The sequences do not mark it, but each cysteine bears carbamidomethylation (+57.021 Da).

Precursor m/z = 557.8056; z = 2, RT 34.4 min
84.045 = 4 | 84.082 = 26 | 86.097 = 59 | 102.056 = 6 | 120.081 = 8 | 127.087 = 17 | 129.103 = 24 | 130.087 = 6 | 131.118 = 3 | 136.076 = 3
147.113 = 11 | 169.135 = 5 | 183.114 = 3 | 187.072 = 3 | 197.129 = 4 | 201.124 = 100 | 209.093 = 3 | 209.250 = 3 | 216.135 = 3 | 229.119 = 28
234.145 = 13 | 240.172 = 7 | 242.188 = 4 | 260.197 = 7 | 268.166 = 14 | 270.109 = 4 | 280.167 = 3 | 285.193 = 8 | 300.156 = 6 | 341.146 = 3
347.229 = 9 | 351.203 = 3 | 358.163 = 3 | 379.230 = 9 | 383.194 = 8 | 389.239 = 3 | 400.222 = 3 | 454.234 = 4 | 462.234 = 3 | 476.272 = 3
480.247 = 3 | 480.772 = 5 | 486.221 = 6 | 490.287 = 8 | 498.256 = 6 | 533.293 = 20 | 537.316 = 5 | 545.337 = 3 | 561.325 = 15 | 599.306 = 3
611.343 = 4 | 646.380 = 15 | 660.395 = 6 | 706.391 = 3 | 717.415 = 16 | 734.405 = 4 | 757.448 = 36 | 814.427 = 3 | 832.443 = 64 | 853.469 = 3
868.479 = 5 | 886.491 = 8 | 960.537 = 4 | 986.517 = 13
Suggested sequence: DIEPVATELK
Confidence: 99%
Also possible: none close
Modified residues: none | Mass error: +4.4 ppm | Backbone bonds with an ion: 8 of 9 | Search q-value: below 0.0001 | Observed mass: 1113.597 Da | Order not fixed by the main ion series: D1-I2
Assignments: 84.05: immonium E-H2O; 84.08: immonium K-NH3; 86.10: immonium L/I; 102.06: immonium E; 129.10: y1-H2O; 130.09: y1-NH3; 147.11: y1; 169.14: internal-PV-CO; 197.13: internal-PV; 201.12: a2; 229.12: b2; 242.19: y2-H2O; 260.20: y2; 268.17: internal-PVA; 358.16: b3; 379.23: y7^2; 389.24: y3; 490.29: y4; 498.26: internal-PVATE; 561.33: y5; 611.34: internal-PVATEL; 660.40: y6; 757.45: y7; 868.48: y8-H2O; 886.49: y8

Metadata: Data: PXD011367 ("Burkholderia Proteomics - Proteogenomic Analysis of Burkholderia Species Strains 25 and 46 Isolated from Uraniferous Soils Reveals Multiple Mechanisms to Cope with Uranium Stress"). Taxonomy: Burkholderia sp. H5.7(2011). Cell pellets lysed in SDS buffer with freeze-thaw and bead beating; SDS-PAGE lanes cut into four sections, in-gel trypsin digestion; nanoLC C18 60 min gradient, Q Exactive HF data-dependent MS/MS; three technical replicates. Enzymatic digestion was performed using trypsin.